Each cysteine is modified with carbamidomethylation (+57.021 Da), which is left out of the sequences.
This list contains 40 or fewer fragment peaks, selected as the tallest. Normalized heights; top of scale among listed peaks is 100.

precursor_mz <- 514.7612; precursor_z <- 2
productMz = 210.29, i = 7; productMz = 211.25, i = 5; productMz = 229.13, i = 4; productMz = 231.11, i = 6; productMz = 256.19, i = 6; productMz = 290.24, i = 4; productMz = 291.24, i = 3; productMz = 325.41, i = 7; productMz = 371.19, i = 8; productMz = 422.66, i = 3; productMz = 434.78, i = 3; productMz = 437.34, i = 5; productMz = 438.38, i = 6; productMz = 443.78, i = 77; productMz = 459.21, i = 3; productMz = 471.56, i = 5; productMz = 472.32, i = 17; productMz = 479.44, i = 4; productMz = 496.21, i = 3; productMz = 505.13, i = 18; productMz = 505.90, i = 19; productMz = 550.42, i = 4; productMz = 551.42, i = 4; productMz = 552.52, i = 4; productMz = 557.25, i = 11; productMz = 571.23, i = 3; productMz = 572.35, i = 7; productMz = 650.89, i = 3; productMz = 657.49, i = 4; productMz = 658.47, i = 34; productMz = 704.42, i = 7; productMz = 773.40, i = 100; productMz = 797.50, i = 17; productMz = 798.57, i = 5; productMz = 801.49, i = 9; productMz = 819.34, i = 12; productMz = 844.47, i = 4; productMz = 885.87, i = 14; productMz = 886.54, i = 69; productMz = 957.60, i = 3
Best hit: AAIDWFDGK(+6), probability 99%
Modifications: a heavy SILAC label on K9; Formula: C42[13C]6H67N11O14; Intensity explained: 74%; Backbone bonds with an ion: 7 of 8; Precursor neutral mass: 1027.508 Da
What each peak is: 210.29 y2, 256.19 b3, 325.41 y3, 371.19 b4, 443.78 y7++, 472.32 y4, 479.44 y8++, 505.90 prec-H2O++, 557.25 b5, 658.47 y5, 704.42 b6, 773.40 y6, 801.49 b7-H2O, 819.34 b7, 886.54 y7, 957.60 y8

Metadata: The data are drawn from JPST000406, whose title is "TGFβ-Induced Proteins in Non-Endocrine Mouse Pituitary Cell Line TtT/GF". The sample comes from Mus musculus. The sample: strain: TtT/GF; material: cultured cells; silac mix: vehicle (light) and TGFβ (heavy); fraction: fraction 3. Proteolysis was carried out with trypsin. Instrument used: LTQ Orbitrap. Low-resolution MS/MS; allow 0.5 m/z on fragment masses.